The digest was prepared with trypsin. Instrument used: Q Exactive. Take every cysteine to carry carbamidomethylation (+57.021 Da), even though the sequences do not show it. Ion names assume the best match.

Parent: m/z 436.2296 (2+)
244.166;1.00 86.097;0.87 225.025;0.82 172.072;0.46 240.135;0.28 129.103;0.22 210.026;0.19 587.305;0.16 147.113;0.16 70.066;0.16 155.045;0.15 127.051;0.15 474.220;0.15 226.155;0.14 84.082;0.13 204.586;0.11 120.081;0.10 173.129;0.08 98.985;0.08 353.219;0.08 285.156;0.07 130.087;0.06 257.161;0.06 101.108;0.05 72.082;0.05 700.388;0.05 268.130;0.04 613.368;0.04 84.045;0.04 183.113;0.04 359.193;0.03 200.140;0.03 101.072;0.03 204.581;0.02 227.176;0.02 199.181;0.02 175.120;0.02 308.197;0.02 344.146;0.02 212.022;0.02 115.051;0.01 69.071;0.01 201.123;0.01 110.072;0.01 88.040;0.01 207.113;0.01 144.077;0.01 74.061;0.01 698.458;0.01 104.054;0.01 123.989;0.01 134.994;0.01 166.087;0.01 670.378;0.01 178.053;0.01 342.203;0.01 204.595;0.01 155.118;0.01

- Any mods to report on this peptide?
  No, none.

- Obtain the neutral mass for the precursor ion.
  870.445 Da, from (m/z − 1.00728) × 2.

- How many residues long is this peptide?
  Its length is 8 residues.

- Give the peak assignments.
  147.11: y1, 244.17: y2, 359.19: y3, 474.22: y4, 587.31: y5, 700.39: y6, 172.07: b2, 285.16: b3, 129.10: y1-H2O, 130.09: y1-NH3, 226.16: y2-H2O, 155.05: b2-NH3, 268.13: b3-NH3, 144.08: a2, 257.16: a3, 199.18: int IL-CO, 227.18: int IL, 342.20: int ILD, 344.15: int LDD, 70.07: P immonium, 84.08: K-NH3 immonium, 86.10: L/I immonium, 88.04: D immonium, 101.11: K immonium

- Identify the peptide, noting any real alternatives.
  - GNILDDPK [very high, 99%]

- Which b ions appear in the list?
  b2 and b3.

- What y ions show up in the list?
  y1, y2, y3, y4, y5 and y6.